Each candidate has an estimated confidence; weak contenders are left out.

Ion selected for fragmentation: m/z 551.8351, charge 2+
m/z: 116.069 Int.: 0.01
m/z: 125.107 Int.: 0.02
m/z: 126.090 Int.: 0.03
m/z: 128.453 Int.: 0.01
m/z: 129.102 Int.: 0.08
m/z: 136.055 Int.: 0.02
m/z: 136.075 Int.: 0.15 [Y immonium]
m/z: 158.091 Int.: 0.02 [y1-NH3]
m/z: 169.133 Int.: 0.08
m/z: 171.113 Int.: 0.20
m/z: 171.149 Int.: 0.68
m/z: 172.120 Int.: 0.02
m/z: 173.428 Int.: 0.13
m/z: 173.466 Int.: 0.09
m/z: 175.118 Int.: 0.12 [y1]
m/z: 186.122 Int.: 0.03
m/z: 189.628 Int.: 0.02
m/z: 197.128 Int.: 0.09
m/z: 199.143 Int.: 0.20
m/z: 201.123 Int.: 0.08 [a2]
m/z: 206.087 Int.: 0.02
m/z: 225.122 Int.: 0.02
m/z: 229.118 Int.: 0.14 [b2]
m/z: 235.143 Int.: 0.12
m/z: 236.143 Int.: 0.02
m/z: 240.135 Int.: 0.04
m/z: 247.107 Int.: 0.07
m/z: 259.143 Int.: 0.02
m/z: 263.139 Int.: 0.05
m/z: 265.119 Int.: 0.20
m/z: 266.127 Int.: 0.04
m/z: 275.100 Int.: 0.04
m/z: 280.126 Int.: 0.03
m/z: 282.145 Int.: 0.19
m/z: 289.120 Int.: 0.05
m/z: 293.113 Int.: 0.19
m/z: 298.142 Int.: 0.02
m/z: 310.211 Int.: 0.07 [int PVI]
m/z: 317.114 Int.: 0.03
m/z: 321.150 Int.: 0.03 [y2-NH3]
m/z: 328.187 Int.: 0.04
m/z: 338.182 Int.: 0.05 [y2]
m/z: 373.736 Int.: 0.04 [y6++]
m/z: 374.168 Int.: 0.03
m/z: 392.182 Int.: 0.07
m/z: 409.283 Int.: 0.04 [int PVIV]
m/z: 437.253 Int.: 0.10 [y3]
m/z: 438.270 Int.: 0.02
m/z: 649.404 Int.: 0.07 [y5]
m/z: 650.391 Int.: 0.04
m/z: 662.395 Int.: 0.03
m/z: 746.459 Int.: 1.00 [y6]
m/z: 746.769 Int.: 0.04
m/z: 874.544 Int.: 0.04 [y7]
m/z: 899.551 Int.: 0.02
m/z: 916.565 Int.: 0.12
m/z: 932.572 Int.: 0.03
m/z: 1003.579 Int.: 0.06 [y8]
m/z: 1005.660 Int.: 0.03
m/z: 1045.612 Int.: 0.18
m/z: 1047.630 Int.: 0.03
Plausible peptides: {"VEKPVIVYR": "99%"}
Chemical formula: C52H87N13O13
Precursor mass error: +0.9 ppm
Protein: Major outer membrane protein (HMPREF0397_1003, D5RCR8)
Residues: 38-46
Termini: one end was not made by the enzyme
Stretches of unproven order: V5-I6

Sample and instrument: The sample was taken from Fusobacterium nucleatum subsp. nucleatum ATCC 23726. Proteins alkylated, acetone precipitated and trypsin digested; peptides desalted and analysed by nano LC-MS/MS on an Orbitrap Fusion with PicoView ion source. Recorded for this sample: strain: ATCC 23726. Proteolysis: trypsin. The instrument in this experiment was Orbitrap Fusion; ions were fragmented by HCD.